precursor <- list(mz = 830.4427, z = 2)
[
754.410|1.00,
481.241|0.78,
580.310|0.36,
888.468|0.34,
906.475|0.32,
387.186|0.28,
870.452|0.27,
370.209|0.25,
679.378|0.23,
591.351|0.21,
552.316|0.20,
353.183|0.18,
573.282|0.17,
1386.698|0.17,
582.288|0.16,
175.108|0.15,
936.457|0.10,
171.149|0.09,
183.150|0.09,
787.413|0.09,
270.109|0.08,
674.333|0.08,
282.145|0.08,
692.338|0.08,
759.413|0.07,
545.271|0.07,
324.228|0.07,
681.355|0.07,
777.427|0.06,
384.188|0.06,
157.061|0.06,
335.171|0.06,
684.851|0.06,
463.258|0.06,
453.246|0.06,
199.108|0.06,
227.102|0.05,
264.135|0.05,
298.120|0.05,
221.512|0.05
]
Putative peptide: EWKFTITPPSAQVVG, probability 0.90
Modified residues: none; Elemental formula: C78H118N18O22; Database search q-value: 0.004; Protein: F-actin-capping protein subunit alpha-1 (Capza1, P47753); Location: 176-190; Measured neutral mass: 1658.871 Da; Order not fixed by the main ion series: E1-T5, I6-T7, P8-Q12, V14-G15
Ions assigned: y2 at 175.108 | y8 at 754.410 | b5 at 692.338 | b7 at 906.475 | b12 at 1386.698 | b2-H2O at 298.120 | b4-H2O at 573.282 | b5-H2O at 674.333 | b6-H2O at 787.413 | b7-H2O at 888.468 | b12-H2O²⁺ at 684.851 | int(PPS-H2O) at 264.135 | int(PPS) at 282.145 | int(PPSA) at 353.183 | int(PSAQ) at 384.188 | int(FTIT) at 463.258 | int(PPSAQ) at 481.241 | int(PPSAQV) at 580.310

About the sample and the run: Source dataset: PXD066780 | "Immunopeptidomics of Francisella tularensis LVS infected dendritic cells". Data were acquired on peptides that had not been treated with a protease. Instrument for these spectra: Q Exactive.